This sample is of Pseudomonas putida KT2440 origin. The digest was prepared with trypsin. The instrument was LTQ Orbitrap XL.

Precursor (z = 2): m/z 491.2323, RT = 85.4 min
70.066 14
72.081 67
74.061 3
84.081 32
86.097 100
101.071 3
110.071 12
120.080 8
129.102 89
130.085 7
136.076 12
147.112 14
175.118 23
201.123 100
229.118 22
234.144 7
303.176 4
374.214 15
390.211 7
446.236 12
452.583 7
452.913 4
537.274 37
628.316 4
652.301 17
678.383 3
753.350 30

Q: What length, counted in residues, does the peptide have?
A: A total of 9 residues.

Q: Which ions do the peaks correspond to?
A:
y1 +R	175.118
y3 +AG	303.176
y4 +A	374.214
y5 +Y	537.274
y6 +D	652.301
y7 +T	753.350
b2 +DL	229.118
a2	201.123
T immonium	74.061
L/I immonium	86.097
Y immonium	136.076

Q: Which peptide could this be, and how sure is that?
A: {"DLTDYAAGR": 0.99}